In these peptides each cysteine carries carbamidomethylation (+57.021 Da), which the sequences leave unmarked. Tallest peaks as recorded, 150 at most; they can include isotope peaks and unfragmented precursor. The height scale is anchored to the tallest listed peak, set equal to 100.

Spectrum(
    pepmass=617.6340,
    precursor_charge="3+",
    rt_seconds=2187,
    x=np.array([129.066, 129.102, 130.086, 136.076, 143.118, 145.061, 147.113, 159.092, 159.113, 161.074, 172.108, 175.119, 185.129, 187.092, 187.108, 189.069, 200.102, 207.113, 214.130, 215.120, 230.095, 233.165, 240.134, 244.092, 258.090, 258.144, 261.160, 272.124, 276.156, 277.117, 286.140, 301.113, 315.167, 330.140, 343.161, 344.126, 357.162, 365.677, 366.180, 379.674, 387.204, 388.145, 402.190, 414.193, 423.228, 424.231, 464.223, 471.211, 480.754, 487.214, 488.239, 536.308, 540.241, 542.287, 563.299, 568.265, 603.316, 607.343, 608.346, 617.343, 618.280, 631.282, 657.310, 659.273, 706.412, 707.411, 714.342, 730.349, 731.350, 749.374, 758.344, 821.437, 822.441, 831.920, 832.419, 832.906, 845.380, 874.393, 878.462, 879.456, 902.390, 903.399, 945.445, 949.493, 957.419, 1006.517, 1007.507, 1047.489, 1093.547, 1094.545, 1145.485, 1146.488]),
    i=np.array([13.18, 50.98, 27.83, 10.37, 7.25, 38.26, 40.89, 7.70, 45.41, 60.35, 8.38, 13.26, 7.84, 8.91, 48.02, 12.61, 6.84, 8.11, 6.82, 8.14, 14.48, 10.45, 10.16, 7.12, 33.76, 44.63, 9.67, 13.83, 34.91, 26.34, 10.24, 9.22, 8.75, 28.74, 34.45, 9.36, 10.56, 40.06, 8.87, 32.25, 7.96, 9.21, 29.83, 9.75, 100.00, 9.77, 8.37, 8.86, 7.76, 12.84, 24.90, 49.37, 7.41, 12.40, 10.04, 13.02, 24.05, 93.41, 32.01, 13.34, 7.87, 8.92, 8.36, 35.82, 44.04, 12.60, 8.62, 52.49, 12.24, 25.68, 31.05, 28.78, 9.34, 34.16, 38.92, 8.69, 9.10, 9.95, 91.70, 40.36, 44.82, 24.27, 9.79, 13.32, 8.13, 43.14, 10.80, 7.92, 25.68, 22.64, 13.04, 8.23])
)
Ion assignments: 147.113 (y1), 276.156 (y2), 423.228 (y3), 536.308 (y4), 607.343 (y5), 706.412 (y6), 821.437 (y7), 878.462 (y8), 949.493 (y9), 1006.517 (y10), 1093.547 (y11), 831.920 (y16++), 189.069 (b2), 402.190 (b4), 659.273 (b6), 330.140 (b6++), 758.344 (b7), 379.674 (b7++), 845.380 (b8), 902.390 (b9), 487.214 (b10++), 1145.485 (b12), 129.102 (y1-H2O), 130.086 (y1-NH3), 258.144 (y2-H2O), 414.193 (b8-H2O++), 161.074 (a2), 631.282 (a6), 730.349 (a7), 129.066 (int(GA)), 145.061 (int(SG)), 159.113 (int(VS-CO)), 185.129 (int(AI)), 187.108 (int(VS)), 214.130 (int(GR)), 230.095 (int(PC-CO)), 233.165 (int(IF-CO)), 244.092 (int(AGD)), 258.090 (int(PC)), 261.160 (int(IF)), 272.124 (int(GDV)), 277.117 (int(FE)), 286.140 (int(DVA)), 301.113 (int(GAGD)), 315.167 (int(VSGA)), 343.161 (int(AGDV)), 471.211 (int(GRPC)), 424.231 (y3 13C), 608.346 (y5 13C), 707.411 (y6 13C), 731.350 (a7 13C), 822.441 (y7 13C), 832.419 (y16++ 13C), 903.399 (b9 13C), 1094.545 (y11 13C), 1146.488 (b12 13C)
Shortlist:
  GMGRPCVSGAGDVAIFEK - 99%
PTMs: only the fixed ones
Elemental formula: C78H127N23O25S2
Precursor error: -0.7 ppm
Backbone bonds with an ion: 14 of 17
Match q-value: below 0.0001
Protein: Pyruvate, phosphate dikinase (CCNA_01538, A0A0H3C7L8)
Location: 482-499
Neutral mass: 1849.880 Da

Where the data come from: Taxonomy: Caulobacter vibrioides. Sample conditions: strain: NA1000 derivative; material: cells; extract: anti-FLAG co-immunoprecipitation after formaldehyde crosslinking. For digestion, trypsin was used. The instrument in this experiment was Q Exactive Plus; ions were fragmented by HCD.